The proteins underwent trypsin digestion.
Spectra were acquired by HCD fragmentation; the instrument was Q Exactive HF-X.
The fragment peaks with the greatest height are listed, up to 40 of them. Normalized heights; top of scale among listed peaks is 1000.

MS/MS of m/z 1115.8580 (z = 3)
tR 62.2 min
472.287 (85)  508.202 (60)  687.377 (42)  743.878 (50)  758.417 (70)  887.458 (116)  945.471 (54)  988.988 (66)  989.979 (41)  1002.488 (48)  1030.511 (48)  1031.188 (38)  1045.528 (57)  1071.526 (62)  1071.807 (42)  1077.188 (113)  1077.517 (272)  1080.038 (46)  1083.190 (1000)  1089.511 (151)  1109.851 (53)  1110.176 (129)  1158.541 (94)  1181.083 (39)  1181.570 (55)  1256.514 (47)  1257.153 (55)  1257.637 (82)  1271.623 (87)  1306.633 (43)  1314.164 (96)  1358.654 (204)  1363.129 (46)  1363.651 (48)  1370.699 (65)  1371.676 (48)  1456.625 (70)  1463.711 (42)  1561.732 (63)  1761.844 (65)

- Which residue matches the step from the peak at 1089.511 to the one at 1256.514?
  The step is 167.003; serine (S) with phosphorylation has residue mass 166.998 and matches it.

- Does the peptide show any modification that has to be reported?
  Yes. To report: phosphorylation on S21.

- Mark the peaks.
  y4 (472.287), b5 (508.202), y6 (687.377), y14-H3PO4^2 (743.878), y7 (758.417), y8 (887.458), b18^2 (945.471), b19^2 (988.988), y9 (1002.488), b20^2 (1045.528), b21-H3PO4^2 (1080.038), precursor-H3PO4^3 (1083.190), y10 (1089.511), precursor-H2O^3 (1109.851), precursor-NH3^3 (1110.176), y11-H3PO4 (1158.541), b23-H3PO4^2 (1181.083), y11 (1256.514), y12-H3PO4 (1271.623), y25-H3PO4^2 (1314.164), y13-H3PO4 (1358.654), y25^2 (1363.129), y26-H3PO4^2 (1370.699), y13 (1456.625), y28-H3PO4^2 (1463.711), b15 (1561.732), b17 (1761.844)

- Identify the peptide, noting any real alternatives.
  TGYGEINGNAGEREISLKSLS[+79.9663]SDEATNPISR (0.98)

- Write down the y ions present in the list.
  y4, y6, y7, y8, y9, y10, y11, y13 and y25.

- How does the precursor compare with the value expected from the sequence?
  Theoretical m/z 1115.8580; mass error 0.0 ppm.

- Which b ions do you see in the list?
  b5, b15, b17, b18, b19 and b20.